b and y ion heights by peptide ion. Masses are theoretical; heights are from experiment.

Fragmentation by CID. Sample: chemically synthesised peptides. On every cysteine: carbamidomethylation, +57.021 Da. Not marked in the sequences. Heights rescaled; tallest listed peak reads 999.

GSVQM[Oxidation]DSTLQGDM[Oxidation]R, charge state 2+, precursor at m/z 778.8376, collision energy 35
244.129 12 b3
322.154 314 y2
372.188 29 b4
437.181 84 y3
462.216 1 y8(2+)
494.203 999 y4
519.223 72 b5
593.247 14 y10(2+)
622.261 862 y5
634.250 169 b6
657.277 507 y11(2+)
706.811 277 y12(2+)
721.282 116 b7
735.345 430 y6
750.327 14 y13(2+)
822.330 89 b8
836.393 267 y7
923.425 354 y8
935.414 337 b9
1038.452 368 y9
1063.472 560 b10
1120.494 51 b11
1185.487 294 y10
1235.521 187 b12
1313.546 50 y11
1382.556 41 b13
1412.615 1 y12

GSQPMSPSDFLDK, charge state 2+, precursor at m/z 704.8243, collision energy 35
262.140 24 y2
273.119 42 b3
370.172 12 b4
375.224 35 y3
411.206 5 y7(2+)
454.722 1 y8(2+)
501.213 64 b5
520.242 11 y9(2+)
522.292 45 y4
568.768 217 y10(2+)
588.245 90 b6
632.798 121 y11(2+)
637.319 6 y5
685.297 9 b7
724.351 12 y6
772.329 3 b8
821.404 296 y7
887.356 23 b9
908.436 182 y8
1034.425 234 b10
1039.476 29 y9
1136.529 999 y10
1147.509 48 b11
1262.536 39 b12
1264.588 3 y11

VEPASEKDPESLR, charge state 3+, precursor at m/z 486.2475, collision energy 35
175.119 1 y1
188.121 1 y3(2+)
229.118 104 b2
288.203 1 y2
301.169 28 y5(2+)
326.171 1 b3
358.682 3 y6(2+)
375.235 3 y3
397.208 2 b4
422.730 2 y7(2+)
428.706 7 b8(2+)
477.232 8 b9(2+)
504.278 1 y4
530.767 16 y9(2+)
541.754 3 b10(2+)
566.286 10 y10(2+)
585.270 1 b11(2+)
601.330 13 y5
613.283 1 b6
614.812 999 y11(2+)
641.812 1 b12(2+)
679.333 10 y12(2+)
716.357 2 y6
741.378 1 b7
844.452 1 y7
856.405 8 b8
973.495 1 y8
1060.527 1 y9
1131.564 1 y10

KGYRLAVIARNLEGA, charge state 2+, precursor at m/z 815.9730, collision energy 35
276.119 19 y3
349.187 2 b3
389.203 19 y4
422.238 12 y8(2+)
451.285 11 b8(2+)
503.246 10 y5
505.288 120 b4
507.291 15 y10(2+)
564.854 106 b10(2+)
618.372 35 b5
621.875 118 b11(2+)
641.883 96 y12(2+)
659.347 59 y6
678.417 132 b12(2+)
689.409 54 b6
723.415 66 y13(2+)
730.384 96 y7
742.938 999 b13(2+)
751.926 164 y14(2+)
771.449 484 b14(2+)
788.478 136 b7
843.468 125 y8
901.562 101 b8
942.537 115 y9
972.599 76 b9
1013.574 178 y10
1126.658 277 y11
1128.700 28 b10
1242.743 19 b11
1355.827 5 b12
1484.870 3 b13
1502.844 7 y14

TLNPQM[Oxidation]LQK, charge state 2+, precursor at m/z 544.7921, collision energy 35
215.139 203 b2
268.149 3 y4(2+)
275.171 11 y2
329.182 129 b3
332.178 3 y5(2+)
380.705 66 y6(2+)
388.255 26 y3
426.235 4 b4
437.726 999 y7(2+)
494.268 30 y8(2+)
535.291 287 y4
554.293 5 b5
663.349 17 y5
701.329 11 b6
760.402 745 y6
814.413 16 b7
874.445 701 y7
942.471 73 b8
987.529 4 y8

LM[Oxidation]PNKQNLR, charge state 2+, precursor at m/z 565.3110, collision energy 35
175.119 7 y1
261.127 87 b2
288.203 3 y2
300.662 1 b5(2+)
329.703 7 y5(2+)
358.180 3 b3
386.725 16 y6(2+)
402.246 21 y3
435.251 655 y7(2+)
472.222 8 b4
508.769 83 y8(2+)
530.305 48 y4
600.317 5 b5
658.399 33 y5
728.376 7 b6
772.442 14 y6
842.419 1 b7
869.495 999 y7
955.503 14 b8
1016.531 1 y8

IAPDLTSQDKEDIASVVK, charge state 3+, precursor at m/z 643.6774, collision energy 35
185.128 8 b2
246.181 2 y2
252.163 1 y5(2+)
282.181 1 b3
345.250 1 y3
366.219 1 y7(2+)
397.208 2 b4
430.740 2 y8(2+)
432.282 5 y4
494.787 16 y9(2+)
503.319 12 y5
510.292 6 b5
535.280 2 b10(2+)
552.301 6 y10(2+)
611.340 9 b6
616.330 33 y11(2+)
616.403 33 y6
657.315 8 b12(2+)
659.846 14 y12(2+)
698.372 2 b7
710.370 28 y13(2+)
713.857 8 b13(2+)
731.430 9 y7
749.375 5 b14(2+)
766.912 25 y14(2+)
792.891 2 b15(2+)
824.425 24 y15(2+)
826.430 3 b8
842.425 3 b16(2+)
860.472 6 y8
872.952 999 y16(2+)
891.960 31 b17(2+)
908.470 43 y17(2+)
941.457 2 b9
988.567 2 y9
1069.552 1 b10
1103.594 1 y10
1198.595 1 b11
1313.622 1 b12
1497.743 1 b14

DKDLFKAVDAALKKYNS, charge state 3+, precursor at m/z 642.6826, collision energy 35
180.082 1 b3(2+)
220.093 13 y2
244.129 42 b2
256.129 2 y4(2+)
310.158 2 b5(2+)
320.177 5 y5(2+)
359.156 77 b3
374.205 1 b6(2+)
376.719 46 y6(2+)
383.156 19 y3
412.237 32 y7(2+)
447.756 389 y8(2+)
459.258 28 b8(2+)
472.240 61 b4
505.269 35 y9(2+)
511.251 129 y4
516.772 53 b9(2+)
552.290 42 b10(2+)
554.803 41 y10(2+)
587.809 49 b11(2+)
590.322 209 y11(2+)
619.309 98 b5
639.346 1 y5
644.351 1 b12(2+)
654.370 93 y12(2+)
708.398 18 b13(2+)
727.904 199 y13(2+)
747.404 33 b6
752.430 159 y6
772.446 63 b14(2+)
784.446 191 y14(2+)
818.441 32 b7
823.467 83 y7
841.959 999 y15(2+)
853.977 88 b15(2+)
894.504 92 y8
910.999 22 b16(2+)
917.509 60 b8
1009.531 62 y9
1032.536 197 b9
1103.573 10 b10
1108.600 13 y10
1174.610 26 b11
1179.637 22 y11
1287.694 17 b12
1307.732 3 y12
1415.789 2 b13
1454.800 1 y13
1543.884 1 b14